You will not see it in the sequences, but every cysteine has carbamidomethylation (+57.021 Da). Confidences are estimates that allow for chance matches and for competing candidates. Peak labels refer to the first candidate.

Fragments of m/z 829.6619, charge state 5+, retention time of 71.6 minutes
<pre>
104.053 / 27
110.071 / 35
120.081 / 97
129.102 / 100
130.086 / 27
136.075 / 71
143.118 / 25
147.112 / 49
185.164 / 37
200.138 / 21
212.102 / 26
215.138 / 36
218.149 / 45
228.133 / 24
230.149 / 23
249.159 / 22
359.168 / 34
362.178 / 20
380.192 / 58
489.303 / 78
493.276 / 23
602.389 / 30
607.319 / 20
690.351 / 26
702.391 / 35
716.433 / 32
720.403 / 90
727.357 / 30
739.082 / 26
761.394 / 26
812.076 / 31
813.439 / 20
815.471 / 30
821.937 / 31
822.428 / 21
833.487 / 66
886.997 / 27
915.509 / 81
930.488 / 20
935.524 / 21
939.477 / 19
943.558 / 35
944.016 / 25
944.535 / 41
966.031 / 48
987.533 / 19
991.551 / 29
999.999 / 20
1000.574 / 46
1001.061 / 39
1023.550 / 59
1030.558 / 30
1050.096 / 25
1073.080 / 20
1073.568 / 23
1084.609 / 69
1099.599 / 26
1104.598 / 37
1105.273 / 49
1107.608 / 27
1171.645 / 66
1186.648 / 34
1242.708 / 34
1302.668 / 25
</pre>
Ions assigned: 104.053 = M immonium; 110.071 = H immonium; 129.102 = y1-H2O; 130.086 = y1-NH3; 147.112 = y1; 200.138 = y2-H2O; 212.102 = PN internal; 215.138 = a2; 218.149 = y2; 228.133 = IN internal; 230.149 = TK internal; 362.178 = b3-H2O; 380.192 = b3; 489.303 = y5; 493.276 = b4; 602.389 = y6; 607.319 = b5; 702.391 = b6-H2O; 716.433 = y7; 720.403 = b6; 813.439 = y8-NH3; 815.471 = b7-H2O; 821.937 = y16-NH3^2+; 833.487 = b7; 886.997 = y17^2+; 915.509 = y18^2+; 943.558 = y9; 944.016 = b16^2+; 966.031 = y19^2+; 991.551 = y28^3+; 1000.574 = b17^2+; 1023.550 = y20^2+; 1050.096 = b18^2+; 1073.080 = y21^2+; 1104.598 = y31^3+; 1107.608 = b19^2+; 1171.645 = y23-NH3^2+; 1186.648 = b21^2+; 1242.708 = y12
Best hit: ELHINLIPNKQDRTLTIVDTGIGMTKADLINNLGTIAK
Reliability: 99%
Modifications: none
Monoisotopic mass: 4143.2726 Da
Precursor error: +0.1 ppm
Explained intensity: 64%
Backbone bonds with an ion: 19 of 37
Protein: Heat shock protein HSP 90-alpha (HSP90AA1, P07900)
Protein positions: 75-112
Taxon: Homo sapiens
Neutral mass: 4143.273 Da

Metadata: Source species: Homo sapiens. The sample: material: ejaculated spermatozoa. Digestion: trypsin. How were the ions fragmented? By HCD.